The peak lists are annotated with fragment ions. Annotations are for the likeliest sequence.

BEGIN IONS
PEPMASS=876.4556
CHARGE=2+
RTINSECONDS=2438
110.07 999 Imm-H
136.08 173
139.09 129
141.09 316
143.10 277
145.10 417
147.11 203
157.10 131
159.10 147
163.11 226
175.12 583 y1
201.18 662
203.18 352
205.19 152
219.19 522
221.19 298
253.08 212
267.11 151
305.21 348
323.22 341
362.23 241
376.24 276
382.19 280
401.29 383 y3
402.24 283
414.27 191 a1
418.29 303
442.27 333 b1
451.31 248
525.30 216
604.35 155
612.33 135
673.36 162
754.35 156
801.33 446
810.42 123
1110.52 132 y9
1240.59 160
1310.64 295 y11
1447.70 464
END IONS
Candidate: (+304.21)-HTVC(+57.02)EFTGDILR, highly likely, 90%
Modified residues: an iTRAQ 8-plex tag on the N-terminus and carbamidomethylation on C4 | Molecular formula: C69[13C]7H122N21[15N]O23S | Mass error: -0.7 ppm | Share of listed intensity explained: 25% | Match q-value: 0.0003 | Source protein: Vacuolar ATP synthase subunit B K form (C7M84_017243, A0A423SKV8) | Protein positions: 87-98 | Neutral mass: 1750.897 Da | Order not fixed by the main ion series: T2-V3, C4-D9

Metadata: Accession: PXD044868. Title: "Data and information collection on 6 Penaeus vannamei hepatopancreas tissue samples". The sample material stems from Penaeus vannamei. The proteins had been digested by trypsin. MS instrument: Q Exactive HF.